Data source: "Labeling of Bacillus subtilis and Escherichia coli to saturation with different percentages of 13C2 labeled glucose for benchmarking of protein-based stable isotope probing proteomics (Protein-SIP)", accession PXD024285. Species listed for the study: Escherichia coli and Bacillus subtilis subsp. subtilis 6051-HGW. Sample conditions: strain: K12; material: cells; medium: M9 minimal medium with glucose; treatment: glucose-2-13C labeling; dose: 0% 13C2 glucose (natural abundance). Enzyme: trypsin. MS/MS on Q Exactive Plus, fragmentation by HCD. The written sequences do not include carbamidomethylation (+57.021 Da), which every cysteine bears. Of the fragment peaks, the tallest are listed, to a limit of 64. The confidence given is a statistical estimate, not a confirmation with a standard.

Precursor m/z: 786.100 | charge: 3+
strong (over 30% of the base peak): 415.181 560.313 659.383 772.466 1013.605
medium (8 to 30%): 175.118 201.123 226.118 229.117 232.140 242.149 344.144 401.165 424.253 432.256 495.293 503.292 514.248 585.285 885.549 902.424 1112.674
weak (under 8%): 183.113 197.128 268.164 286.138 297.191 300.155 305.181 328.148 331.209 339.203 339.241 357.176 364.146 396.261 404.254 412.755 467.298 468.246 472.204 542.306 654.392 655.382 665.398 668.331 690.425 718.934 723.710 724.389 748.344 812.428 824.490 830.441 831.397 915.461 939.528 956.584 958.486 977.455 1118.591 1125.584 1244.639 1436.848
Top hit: DIDAVAYTAGPGLVGALLVGATVGR
ID confidence: 99%
Other candidates: n/a
Modified residues: none | Elemental formula: C105H174N28O33 | Share of listed intensity explained: 85% | Cleavages seen: 20 of 24 | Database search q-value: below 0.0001 | Protein match: tRNA N6-adenosine threonylcarbamoyltransferase (tsaD, Q8XBK3) | Species: Escherichia coli | Measured neutral mass: 2355.278 Da
Interpreted peaks: 175.118 -> y1; 232.140 -> y2; 331.209 -> y3; 432.256 -> y4; 503.292 -> y5; 560.313 -> y6; 659.383 -> y7; 772.466 -> y8; 885.549 -> y9; 956.584 -> y10; 1013.605 -> y11; 1112.674 -> y12; 690.425 -> y15²⁺; 1436.848 -> y16; 718.934 -> y16²⁺; 229.117 -> b2; 344.144 -> b3; 415.181 -> b4; 514.248 -> b5; 585.285 -> b6; 748.344 -> b7; 977.455 -> b10; 542.306 -> y6-H2O; 902.424 -> b9-H2O; 201.123 -> a2; 226.118 -> int AGP; 242.149 -> int AVA; 268.164 -> int PGL; 286.138 -> int DAV; 300.155 -> int IDA; 357.176 -> int DAVA; 424.253 -> int PGLVG; 495.293 -> int PGLVGA